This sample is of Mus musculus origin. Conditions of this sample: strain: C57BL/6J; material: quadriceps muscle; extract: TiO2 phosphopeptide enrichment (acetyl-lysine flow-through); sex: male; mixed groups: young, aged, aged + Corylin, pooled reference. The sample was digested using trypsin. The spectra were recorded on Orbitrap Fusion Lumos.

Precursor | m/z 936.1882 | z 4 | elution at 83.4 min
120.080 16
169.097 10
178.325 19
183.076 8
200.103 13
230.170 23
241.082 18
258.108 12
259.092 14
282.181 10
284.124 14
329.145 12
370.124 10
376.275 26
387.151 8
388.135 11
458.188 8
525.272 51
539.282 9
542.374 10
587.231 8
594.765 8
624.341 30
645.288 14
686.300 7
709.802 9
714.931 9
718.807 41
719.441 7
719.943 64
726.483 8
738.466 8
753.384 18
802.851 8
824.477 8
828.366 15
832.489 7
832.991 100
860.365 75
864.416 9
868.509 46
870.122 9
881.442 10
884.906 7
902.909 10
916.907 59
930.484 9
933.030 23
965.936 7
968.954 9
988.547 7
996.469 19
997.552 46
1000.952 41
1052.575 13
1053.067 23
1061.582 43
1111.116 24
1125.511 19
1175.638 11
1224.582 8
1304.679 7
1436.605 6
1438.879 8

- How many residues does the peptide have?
  29 residues long.

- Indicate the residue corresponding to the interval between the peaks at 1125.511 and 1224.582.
  Gap: 99.071 | Match: valine (V) | Residue mass: 99.068

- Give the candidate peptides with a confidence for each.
  (+229.16)-C(+45.99)LSEVEHDTM(+15.99)PADLPAIAADFVEDQEVC(+45.99)K(+229.16) (99%)

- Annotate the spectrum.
  immonium F = 120.080, intact tag = 230.170, int. AAD = 258.108, int. LPA = 282.181, int. PAD = 284.124, y1 = 376.275, y2 = 525.272, int. PAIAAD = 539.282, b8++ = 594.765, y3 = 624.341, b9++ = 645.288, b10-H2O++ = 709.802, b10++ = 718.807, y4 = 753.384, b12++ = 802.851, b13++ = 860.365, y5-NH3 = 864.416, y5 = 881.442, b14++ = 916.907, y6 = 996.469, b16++ = 1000.952, y7 = 1125.511, y8 = 1224.582, b10 = 1436.605

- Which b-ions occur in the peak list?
  b8, b9, b10, b12, b13, b14 and b16.